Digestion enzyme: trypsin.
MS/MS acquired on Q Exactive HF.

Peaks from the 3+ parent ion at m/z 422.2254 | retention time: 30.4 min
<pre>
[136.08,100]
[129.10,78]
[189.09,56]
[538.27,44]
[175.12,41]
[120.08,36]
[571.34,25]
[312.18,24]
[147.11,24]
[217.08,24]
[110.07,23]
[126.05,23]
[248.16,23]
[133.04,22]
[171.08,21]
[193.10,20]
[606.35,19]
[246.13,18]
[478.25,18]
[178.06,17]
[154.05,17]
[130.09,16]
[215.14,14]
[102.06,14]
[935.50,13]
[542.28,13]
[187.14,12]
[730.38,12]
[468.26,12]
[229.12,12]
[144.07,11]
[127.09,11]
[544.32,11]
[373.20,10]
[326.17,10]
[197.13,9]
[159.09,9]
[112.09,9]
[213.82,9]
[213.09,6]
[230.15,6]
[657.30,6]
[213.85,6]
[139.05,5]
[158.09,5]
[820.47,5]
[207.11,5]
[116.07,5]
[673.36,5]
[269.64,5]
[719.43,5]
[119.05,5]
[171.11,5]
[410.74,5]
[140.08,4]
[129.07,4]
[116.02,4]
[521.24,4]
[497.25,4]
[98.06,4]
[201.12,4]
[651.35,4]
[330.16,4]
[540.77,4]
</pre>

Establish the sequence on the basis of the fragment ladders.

The precursor at m/z 422.2254, charge 3+, has a neutral mass of 1263.654 Da.

y ladder from the C-terminus, baseline water + proton = 19.018:
y1 147.11: +128.09 = K
y2 248.16: +101.05 = T
y4 478.25: +230.09 = a gap, perhaps E + T, or M + V
y5 606.35: +128.10 = K
y6 719.43: +113.08 = L/I
y7 820.47: +101.04 = T
y8 935.50: +115.03 = D
The whole peptide (MH+) lies 329.16 above the last y ion, matching a gap, not read here

Here is the b series, read from the N-terminus and starting from a proton (1.007):
b2 217.08: +216.07 = a gap, perhaps D + T, or E + S
b3 330.16: +113.08 = L/I

The steps fix <216.07>LDTLK<230.09>TK, where a mass stands for residues that they leave open. Mass does not tell L from I, so L stands for either.

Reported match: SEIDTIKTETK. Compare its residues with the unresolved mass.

216.07: SE, 216.075 by calculation
230.09: TE, 230.090 by calculation
Peptide mass: 1263.656 Da (calculated).

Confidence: confident, 99%
Assignments:
| m/z | ion |
|---|---|
| 102.06 | immonium E |
| 116.07 | y2-NH3++ |
| 129.10 | y1-H2O |
| 130.09 | y1-NH3 |
| 147.11 | y1 |
| 189.09 | a2 |
| 217.08 | b2 |
| 230.15 | y2-H2O |
| 248.16 | y2 |
| 330.16 | b3 |
| 410.74 | y7++ |
| 468.26 | y8++ |
| 478.25 | y4 |
| 606.35 | y5 |
| 719.43 | y6 |
| 820.47 | y7 |
| 935.50 | y8 |